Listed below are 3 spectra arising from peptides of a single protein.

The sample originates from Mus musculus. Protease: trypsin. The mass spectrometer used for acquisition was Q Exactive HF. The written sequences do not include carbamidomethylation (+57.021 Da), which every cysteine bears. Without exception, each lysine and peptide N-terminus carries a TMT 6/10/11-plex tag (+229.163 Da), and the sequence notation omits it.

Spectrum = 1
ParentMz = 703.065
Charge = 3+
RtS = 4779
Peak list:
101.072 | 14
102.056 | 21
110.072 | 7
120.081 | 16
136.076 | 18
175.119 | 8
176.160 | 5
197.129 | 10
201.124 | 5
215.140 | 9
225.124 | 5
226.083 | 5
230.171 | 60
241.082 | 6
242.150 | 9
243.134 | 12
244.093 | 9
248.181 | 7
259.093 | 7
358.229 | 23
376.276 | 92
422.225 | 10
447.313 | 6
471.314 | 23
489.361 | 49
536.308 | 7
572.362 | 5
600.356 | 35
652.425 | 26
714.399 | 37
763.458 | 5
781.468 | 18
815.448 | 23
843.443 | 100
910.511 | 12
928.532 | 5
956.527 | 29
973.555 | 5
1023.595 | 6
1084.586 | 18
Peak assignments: 376.276 = y1; 489.361 = y2; 652.425 = y3; 781.468 = y4; 910.511 = y5; 1023.595 = y6; 358.229 = b1; 471.314 = b2; 600.356 = b3; 714.399 = b4; 843.443 = b5; 956.527 = b6; 1084.586 = b7; 763.458 = y4-H2O; 572.362 = a3; 815.448 = a5; 928.532 = a6; 215.140 = internal-LE-CO; 225.124 = internal-LE-H2O; 226.083 = internal-EN-H2O; 241.082 = internal-EE-H2O; 242.150 = internal-LQ; 243.134 = internal-LE; 244.093 = internal-EN; 259.093 = internal-EE; 101.072 = Imm-Q; 102.056 = Imm-E; 136.076 = Imm-Y; 230.171 = intact tag
Top candidate: QLENELQLEEYLK
Confidence: 99%
Next best: -

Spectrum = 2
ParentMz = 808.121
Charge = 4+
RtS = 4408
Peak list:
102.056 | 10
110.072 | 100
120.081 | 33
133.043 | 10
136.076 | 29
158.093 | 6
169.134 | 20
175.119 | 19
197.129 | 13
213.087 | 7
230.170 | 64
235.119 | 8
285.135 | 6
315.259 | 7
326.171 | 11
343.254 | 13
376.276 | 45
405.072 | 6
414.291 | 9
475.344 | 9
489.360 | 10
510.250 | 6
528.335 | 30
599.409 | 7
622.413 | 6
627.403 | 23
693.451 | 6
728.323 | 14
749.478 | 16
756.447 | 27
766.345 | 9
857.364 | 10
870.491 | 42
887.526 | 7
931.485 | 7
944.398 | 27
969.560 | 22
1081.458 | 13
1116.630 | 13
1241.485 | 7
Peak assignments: 175.119 = y1; 510.250 = y4; 728.323 = y6; 857.364 = y7; 944.398 = y8; 1081.458 = y9; 1241.485 = y10; 343.254 = b1; 414.291 = b2; 528.335 = b3; 627.403 = b4; 756.447 = b5; 870.491 = b6; 969.560 = b7; 1116.630 = b8; 158.093 = y1-NH3; 315.259 = a1; 599.409 = a4; 169.134 = internal-PV-CO; 197.129 = internal-PV; 235.119 = internal-HP; 285.135 = internal-FH; 326.171 = internal-PVE; 102.056 = Imm-E; 110.072 = Imm-H; 120.081 = Imm-F; 133.043 = Imm-C(cam); 136.076 = Imm-Y; 230.170 = intact tag
Top candidate: LANVENVFHPVECSYCHSESMMGFR
Confidence: 99%
Next best: -

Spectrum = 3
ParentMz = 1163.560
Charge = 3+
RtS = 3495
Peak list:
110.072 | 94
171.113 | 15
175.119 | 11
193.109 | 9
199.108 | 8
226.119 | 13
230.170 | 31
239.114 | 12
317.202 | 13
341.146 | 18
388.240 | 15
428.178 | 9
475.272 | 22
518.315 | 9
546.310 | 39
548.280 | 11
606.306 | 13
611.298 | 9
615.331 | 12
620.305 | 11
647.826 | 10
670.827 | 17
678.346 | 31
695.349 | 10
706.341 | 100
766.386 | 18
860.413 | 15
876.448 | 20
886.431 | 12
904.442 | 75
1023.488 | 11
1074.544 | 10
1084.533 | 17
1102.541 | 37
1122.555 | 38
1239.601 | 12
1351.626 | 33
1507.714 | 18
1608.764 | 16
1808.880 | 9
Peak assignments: 175.119 = y1; 548.280 = y5; 695.349 = y6; 766.386 = y7; 1023.488 = y9; 1122.555 = y10; 1351.626 = y13; 1507.714 = y15; 1608.764 = y16; 1808.880 = y18; 317.202 = b1; 388.240 = b2; 475.272 = b3; 546.310 = b4; 706.341 = b5; 904.442 = b7; 1102.541 = b9; 1239.601 = b10; 620.305 = b10²⁺; 670.827 = b11²⁺; 886.431 = b7-H2O; 1084.533 = b9-H2O; 611.298 = b10-H2O²⁺; 518.315 = a4; 678.346 = a5; 876.448 = a7; 1074.544 = a9; 171.113 = internal-PT-CO; 199.108 = internal-PT; 226.119 = internal-PQ; 239.114 = internal-TH; 341.146 = internal-PQD; 428.178 = internal-PQDS; 110.072 = Imm-H; 230.170 = intact tag
Top candidate: SASACPTPTHTPQDSLTGVGGDVQEAFAQSSR
Confidence: 99%
Next best: -

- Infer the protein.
  Dystrobrevin alpha (Dtna, Q9D2N4).

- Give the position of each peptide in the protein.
  LANVENVFHPVECSYCHSESMMGFR (231-255), SASACPTPTHTPQDSLTGVGGDVQEAFAQSSR (583-614), QLENELQLEEYLK (720-732).

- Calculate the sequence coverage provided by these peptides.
  70 out of 746 residues (9%).